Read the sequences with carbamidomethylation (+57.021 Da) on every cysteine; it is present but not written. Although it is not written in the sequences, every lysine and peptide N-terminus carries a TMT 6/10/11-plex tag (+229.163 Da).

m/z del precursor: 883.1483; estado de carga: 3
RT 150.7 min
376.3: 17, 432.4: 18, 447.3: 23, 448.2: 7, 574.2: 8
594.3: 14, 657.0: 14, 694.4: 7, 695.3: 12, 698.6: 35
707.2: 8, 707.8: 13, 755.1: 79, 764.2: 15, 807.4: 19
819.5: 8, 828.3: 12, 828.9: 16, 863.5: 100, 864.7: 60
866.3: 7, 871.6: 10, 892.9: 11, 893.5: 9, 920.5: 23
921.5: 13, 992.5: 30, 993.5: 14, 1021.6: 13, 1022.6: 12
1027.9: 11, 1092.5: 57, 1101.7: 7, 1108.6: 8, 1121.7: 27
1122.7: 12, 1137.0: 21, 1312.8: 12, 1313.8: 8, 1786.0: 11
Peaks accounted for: [(863.5, "y6"), (755.1, "b12-H2O^2"), (864.7, "y14^2"), (1092.5, "b18-H2O^2"), (698.6, "b11-H2O^2"), (992.5, "y7"), (1121.7, "y8"), (920.5, "b6"), (447.3, "y2"), (1137.0, "b19^2"), (807.4, "b5"), (432.4, "y6^2"), (376.3, "y1"), (828.9, "b13^2"), (764.2, "b12^2"), (657.0, "b10^2"), (993.5, "y7+i"), (594.3, "y3"), (921.5, "b6+i"), (1021.6, "b7"), (707.8, "b11^2"), (1122.7, "y8+i"), (1312.8, "b10"), (695.3, "y4"), (1027.9, "b17^2"), (892.9, "b14^2"), (819.5, "b13-H2O^2"), (1313.8, "b10+i"), (1108.6, "b8"), (694.4, "b4"), (448.2, "y2+i")]
What it could be:
  YETALLTSGFTLEEPATFAK 0.99
Mods: only the fixed ones; Chemical formula: C117[13C]8H193N23[15N]2O37; Theoretical neutral mass: 2646.4198 Da; Precursor error: +1.2 ppm; Explained intensity: 90%; Protein match: Heat shock cognate protein 80 (PAPYR_10230, A0ABQ8UAM0); Organism: Paratrimastix pyriformis; Neutral mass: 2646.423 Da; Order not fixed by the main ion series: Y1-A4, G9-F10, P15-A16

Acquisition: The sample analysed here came from Paratrimastix pyriformis. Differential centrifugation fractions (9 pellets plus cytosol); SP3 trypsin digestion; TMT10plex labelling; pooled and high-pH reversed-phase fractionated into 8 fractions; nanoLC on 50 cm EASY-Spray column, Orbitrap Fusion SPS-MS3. Experimental condition: material: cells; tmt channels: differential centrifugation subcellular fractions (LOPIT). Peptides were produced with trypsin as the protease. How were the spectra acquired? On Orbitrap Fusion, using CID. MS2 resolution: low (0.5 m/z tolerance).